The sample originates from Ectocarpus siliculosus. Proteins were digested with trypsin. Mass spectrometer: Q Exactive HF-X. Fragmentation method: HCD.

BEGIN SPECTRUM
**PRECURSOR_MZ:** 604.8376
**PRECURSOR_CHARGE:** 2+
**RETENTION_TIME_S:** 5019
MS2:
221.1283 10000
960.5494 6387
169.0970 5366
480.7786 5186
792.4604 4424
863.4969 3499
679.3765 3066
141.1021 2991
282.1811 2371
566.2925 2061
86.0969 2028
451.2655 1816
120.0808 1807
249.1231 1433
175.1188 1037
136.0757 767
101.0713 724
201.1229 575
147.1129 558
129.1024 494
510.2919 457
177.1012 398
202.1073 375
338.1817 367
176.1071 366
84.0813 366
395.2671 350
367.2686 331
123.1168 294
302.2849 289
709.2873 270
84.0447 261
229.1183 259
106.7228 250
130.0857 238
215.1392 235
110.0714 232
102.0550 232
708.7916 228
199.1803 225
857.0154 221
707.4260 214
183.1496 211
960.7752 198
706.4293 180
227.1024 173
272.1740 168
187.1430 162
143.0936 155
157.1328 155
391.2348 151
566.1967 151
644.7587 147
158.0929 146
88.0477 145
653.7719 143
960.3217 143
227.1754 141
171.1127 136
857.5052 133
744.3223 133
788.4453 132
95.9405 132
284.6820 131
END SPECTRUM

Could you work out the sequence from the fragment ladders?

The neutral mass of the precursor (m/z 604.8376, 2+) is 1207.661 Da.

Series: y; read from: C-terminus; start: water plus a proton (19.018):
y1 175.1188: +156.1010 = R
y2 338.1817: +163.0629 = Y
y3 451.2655: +113.0838 = L/I
y4 566.2925: +115.0270 = D
y5 679.3765: +113.0840 = L/I
y6 792.4604: +113.0839 = L/I
y7 863.4969: +71.0365 = A
y8 960.5494: +97.0525 = P
Last y ion to MH+: 248.12 = a gap that may be F + T (this step gives no order)

Sequence with mass gaps: {248.12}PALLDLYR. L is written for L/I.

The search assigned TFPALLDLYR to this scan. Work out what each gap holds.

TF accounts for the 248.12 gap (calc. 248.116).
Total: 1207.660 Da calculated, 1207.661 Da from the precursor.

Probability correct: 0.99
Fragment assignments:
86.0969  immonium L/I
120.0808  immonium F
136.0757  immonium Y
141.1021  int(PA-CO)
158.0929  y1-NH3
169.0970  int(PA)
175.1188  y1
199.1803  int(LL-CO)
201.1229  int(LD-CO)
221.1283  a2
227.1754  int(LL)
229.1183  int(LD)
249.1231  b2
282.1811  int(PAL)
338.1817  y2
395.2671  int(PALL)
451.2655  y3
480.7786  y8 2+
510.2919  int(PALLD)
566.2925  y4
679.3765  y5
792.4604  y6
863.4969  y7
960.5494  y8